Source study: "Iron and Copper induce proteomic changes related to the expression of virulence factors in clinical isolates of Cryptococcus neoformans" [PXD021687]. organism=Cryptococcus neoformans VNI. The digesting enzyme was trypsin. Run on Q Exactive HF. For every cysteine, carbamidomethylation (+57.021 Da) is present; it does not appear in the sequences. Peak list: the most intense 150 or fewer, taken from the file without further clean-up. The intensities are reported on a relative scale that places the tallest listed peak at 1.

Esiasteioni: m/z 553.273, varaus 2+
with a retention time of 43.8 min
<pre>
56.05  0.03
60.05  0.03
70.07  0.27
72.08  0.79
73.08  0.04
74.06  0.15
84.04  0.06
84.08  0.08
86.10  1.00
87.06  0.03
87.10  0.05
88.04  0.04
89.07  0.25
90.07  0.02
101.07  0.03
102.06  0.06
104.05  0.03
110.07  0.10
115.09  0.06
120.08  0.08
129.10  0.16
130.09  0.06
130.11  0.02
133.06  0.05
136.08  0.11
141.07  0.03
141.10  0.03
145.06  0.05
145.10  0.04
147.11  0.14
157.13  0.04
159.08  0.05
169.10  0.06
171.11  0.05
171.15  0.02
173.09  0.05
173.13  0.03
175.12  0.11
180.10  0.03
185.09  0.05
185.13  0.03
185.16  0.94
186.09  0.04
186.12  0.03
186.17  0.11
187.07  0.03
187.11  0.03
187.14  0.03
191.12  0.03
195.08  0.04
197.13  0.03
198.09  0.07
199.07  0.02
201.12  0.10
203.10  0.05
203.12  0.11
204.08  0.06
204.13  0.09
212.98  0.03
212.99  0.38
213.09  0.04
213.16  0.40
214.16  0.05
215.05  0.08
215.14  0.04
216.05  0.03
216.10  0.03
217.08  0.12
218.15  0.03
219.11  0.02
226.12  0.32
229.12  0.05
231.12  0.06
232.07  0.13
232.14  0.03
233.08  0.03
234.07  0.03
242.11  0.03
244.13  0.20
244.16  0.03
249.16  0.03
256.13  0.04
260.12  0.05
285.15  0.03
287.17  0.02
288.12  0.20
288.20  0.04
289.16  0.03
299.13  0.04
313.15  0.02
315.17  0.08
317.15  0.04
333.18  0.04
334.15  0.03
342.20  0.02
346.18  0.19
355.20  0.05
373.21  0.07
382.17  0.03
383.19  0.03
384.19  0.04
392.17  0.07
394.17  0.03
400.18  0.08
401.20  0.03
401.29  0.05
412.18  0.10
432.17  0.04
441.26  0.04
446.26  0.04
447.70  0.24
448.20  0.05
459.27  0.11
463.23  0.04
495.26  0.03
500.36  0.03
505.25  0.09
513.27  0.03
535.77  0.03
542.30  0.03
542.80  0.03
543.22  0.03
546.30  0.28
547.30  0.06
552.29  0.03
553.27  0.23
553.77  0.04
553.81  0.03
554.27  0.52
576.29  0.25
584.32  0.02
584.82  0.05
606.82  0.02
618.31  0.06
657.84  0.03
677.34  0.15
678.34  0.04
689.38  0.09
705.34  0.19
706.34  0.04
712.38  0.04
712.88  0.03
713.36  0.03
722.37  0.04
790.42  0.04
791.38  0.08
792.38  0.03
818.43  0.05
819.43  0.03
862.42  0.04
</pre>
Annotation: 175.12 -> y1+ +R; 232.14 -> y2+ +G; 289.16 -> y3+ +G; 346.18 -> y4+ +G; 459.27 -> y5+ +L; 546.30 -> y6+ +S; 677.34 -> y7+ +M; 791.38 -> y8+ +N; 862.42 -> y9+ +A; 145.06 -> b2+ +GS; 244.13 -> b3+ +V; 315.17 -> b4+ +A; 226.12 -> b3-H2O+; 412.18 -> b5-NH3+; 543.22 -> b6-NH3+; 287.17 -> a4+; 553.27 -> parent++; 285.15 -> VAN internal; 60.05 -> imm(S); 72.08 -> imm(V); 86.10 -> imm(L/I); 87.06 -> imm(N); 104.05 -> imm(M); 73.08 -> imm(V) iso1; 87.10 -> imm(L/I) iso1; 547.30 -> y6+ iso1; 553.77 -> parent++ iso1; 678.34 -> y7+ iso1; 792.38 -> y8+ iso1
Candidates: {"GSVANMSLGGGR": "confident, 98%"}
Chemical formula: C43H76N16O16S
Calculated monoisotopic mass: 1104.5346 Da
Bond coverage: 10 of 11
Source protein: Cerevisin (CNAG_04625, J9W0L4)
Residues: 300-311
Taxon: Cryptococcus neoformans
Precursor neutral mass: 1104.531 Da
Looks chimeric with: TDAISGDIEGK/2 at m/z 553.27, with 147.11 -> y1+; 204.13 -> y2+; 217.08 -> b2+; 288.12 -> b3+; 333.18 -> y3+; 401.20 -> b4+; 446.26 -> y4+; 618.31 -> y6+; 705.34 -> y7+; 818.43 -> y8+